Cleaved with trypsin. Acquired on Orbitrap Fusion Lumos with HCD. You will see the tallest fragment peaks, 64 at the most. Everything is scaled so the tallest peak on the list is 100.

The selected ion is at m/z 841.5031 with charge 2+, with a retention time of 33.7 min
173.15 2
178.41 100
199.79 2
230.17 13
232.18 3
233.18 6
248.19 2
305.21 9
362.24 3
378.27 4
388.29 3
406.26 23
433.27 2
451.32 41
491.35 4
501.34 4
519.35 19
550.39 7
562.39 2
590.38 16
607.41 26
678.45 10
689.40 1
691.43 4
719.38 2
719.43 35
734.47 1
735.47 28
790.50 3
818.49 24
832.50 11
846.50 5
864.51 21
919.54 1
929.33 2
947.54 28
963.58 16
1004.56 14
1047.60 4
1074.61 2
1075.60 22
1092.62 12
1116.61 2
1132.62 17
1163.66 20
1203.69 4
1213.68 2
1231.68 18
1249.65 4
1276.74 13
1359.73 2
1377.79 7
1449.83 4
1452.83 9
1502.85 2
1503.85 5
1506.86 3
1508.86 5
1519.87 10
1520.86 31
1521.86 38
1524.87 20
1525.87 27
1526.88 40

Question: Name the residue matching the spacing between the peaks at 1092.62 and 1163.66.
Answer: Gap of 71.04 observed, consistent with residue mass 71.04 for alanine (A).

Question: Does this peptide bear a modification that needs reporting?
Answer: Yes, list a TMTpro tag on the N-terminus and a TMTpro tag on K11.

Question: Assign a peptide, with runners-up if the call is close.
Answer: [TMTpro]-TIAEVEGAGVK[TMTpro]
Certainty: 99%
Next best: none

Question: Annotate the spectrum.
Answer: 451.32 -> y1, 550.39 -> y2, 607.41 -> y3, 678.45 -> y4, 735.47 -> y5, 864.51 -> y6, 963.58 -> y7, 1092.62 -> y8, 1163.66 -> y9, 1276.74 -> y10, 406.26 -> b1, 519.35 -> b2, 590.38 -> b3, 719.43 -> b4, 818.49 -> b5, 947.54 -> b6, 1004.56 -> b7, 1075.60 -> b8, 1132.62 -> b9, 1231.68 -> b10, 846.50 -> y6-H2O, 1074.61 -> y8-H2O, 501.34 -> b2-H2O, 1213.68 -> b10-H2O, 378.27 -> a1, 491.35 -> a2, 562.39 -> a3, 691.43 -> a4, 790.50 -> a5, 919.54 -> a6, 1047.60 -> a8, 1203.69 -> a10, 832.50 -> precursor-H2O++, 305.21 -> tag ion